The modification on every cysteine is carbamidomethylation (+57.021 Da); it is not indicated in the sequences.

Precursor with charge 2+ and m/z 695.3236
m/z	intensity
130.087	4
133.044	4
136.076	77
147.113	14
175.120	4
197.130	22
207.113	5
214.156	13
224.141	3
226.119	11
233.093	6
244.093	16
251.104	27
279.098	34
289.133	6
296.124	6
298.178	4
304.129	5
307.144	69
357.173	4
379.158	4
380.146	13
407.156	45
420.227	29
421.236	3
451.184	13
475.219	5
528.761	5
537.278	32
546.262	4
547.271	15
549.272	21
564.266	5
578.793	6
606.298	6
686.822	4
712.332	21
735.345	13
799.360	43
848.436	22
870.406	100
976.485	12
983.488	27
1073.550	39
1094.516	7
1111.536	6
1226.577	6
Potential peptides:
1. YDQIASYEICK 99%
Modified residues: only the fixed ones | Monoisotopic mass: 1388.6282 Da | Share of listed intensity explained: 72% | Cleavages seen: 10 of 10 | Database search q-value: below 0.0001 | Observed mass: 1388.633 Da
Peak identities: 130.087 y(1)-NH3+, 133.044 immonium C(cam), 136.076 immonium Y, 147.113 y(1)+, 244.093 DQ internal, 251.104 a(2)+, 279.098 b(2)+, 289.133 y(2)-H2O+, 307.144 y(2)+, 379.158 a(3)+, 380.146 SYE internal, 407.156 b(3)+, 420.227 y(3)+, 451.184 ASYE internal, 547.271 y(9)-H2O++, 549.272 y(4)+, 712.332 y(5)+, 799.360 y(6)+, 870.406 y(7)+, 983.488 y(8)+, 1094.516 y(9)-NH3+, 1111.536 y(9)+, 1226.577 y(10)+

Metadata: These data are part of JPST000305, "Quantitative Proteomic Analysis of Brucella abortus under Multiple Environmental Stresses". This sample is of Brucella abortus origin. Conditions of this sample: strain: 104-M; material: cells. Cleaved with trypsin. MS used: Q Exactive.